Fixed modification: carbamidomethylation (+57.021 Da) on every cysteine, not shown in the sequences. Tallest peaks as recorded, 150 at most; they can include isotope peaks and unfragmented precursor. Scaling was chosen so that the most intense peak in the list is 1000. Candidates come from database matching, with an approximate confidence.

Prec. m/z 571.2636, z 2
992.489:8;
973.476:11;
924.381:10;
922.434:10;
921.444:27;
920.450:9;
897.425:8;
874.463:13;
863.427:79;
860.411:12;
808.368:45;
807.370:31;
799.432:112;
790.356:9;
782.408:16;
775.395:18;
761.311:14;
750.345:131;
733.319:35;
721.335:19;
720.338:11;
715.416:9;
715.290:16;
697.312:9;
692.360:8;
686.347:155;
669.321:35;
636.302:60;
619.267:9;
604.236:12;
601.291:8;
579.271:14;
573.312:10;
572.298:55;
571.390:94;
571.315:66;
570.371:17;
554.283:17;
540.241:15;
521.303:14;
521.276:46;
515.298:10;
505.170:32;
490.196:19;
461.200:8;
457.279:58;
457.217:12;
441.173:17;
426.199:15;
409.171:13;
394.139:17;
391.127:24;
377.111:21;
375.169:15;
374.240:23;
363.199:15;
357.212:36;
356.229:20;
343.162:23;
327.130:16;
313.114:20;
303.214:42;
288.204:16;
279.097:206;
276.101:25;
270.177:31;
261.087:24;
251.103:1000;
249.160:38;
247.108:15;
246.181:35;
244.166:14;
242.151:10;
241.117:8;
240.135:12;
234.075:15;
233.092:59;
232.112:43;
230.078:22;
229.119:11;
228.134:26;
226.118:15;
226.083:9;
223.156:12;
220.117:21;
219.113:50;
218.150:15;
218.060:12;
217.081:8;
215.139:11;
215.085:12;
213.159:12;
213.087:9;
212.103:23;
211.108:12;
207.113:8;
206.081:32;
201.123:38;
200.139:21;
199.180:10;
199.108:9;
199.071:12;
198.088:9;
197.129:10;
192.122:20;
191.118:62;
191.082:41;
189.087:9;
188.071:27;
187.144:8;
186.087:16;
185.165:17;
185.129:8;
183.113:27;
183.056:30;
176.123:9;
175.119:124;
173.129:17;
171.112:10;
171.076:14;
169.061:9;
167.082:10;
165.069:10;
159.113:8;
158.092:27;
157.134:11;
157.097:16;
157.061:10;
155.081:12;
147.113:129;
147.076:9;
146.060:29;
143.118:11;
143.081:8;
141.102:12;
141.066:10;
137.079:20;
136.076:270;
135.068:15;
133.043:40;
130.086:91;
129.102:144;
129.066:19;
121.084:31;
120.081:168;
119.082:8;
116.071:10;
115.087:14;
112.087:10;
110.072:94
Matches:
  DYLNDM(+15.99)QVK (0.99)
Modifications: oxidation on M6
Elemental formula: C48H76N12O18S
Calculated mass: 1140.5121 Da
Matched intensity: 53%
Cleavages seen: 7 of 8
Assignments: 129.102 = y1-H2O, 130.086 = y1-NH3, 136.076 = immonium Y, 137.079 = immonium Y 13C, 147.113 = y1, 200.139 = internal-LN-CO, 228.134 = internal-LN, 230.078 = internal-ND, 246.181 = y2, 251.103 = a2, 261.087 = b2-H2O, 276.101 = internal-M(+15.99)Q, 279.097 = b2, 343.162 = internal-LND, 356.229 = y3-H2O, 357.212 = y3-NH3, 374.240 = y3, 375.169 = internal-M(+15.99)QV, 377.111 = internal-NDM(+15.99), 391.127 = internal-DM(+15.99)Q, 457.279 = y4-CH4SO, 490.196 = internal-LNDM(+15.99), 505.170 = internal-NDM(+15.99)Q, 521.276 = y4, 636.302 = y5, 686.347 = y6-CH4SO, 733.319 = y6-NH3, 750.345 = y6, 799.432 = y7-CH4SO, 863.427 = y7

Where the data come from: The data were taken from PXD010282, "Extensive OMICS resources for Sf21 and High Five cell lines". Organisms in this study: Spodoptera frugiperda and Trichoplusia ni. Experimental condition: strain: Sf21; material: cells; extract: tryptic peptides, high pH reversed-phase prefractionated; method: MaxQuant Andromeda peak list, HCD FTMS. Proteolytic enzyme: trypsin. These are deconvoluted peaks, so an ion of higher charge, the precursor included, can appear at its 1+ m/z.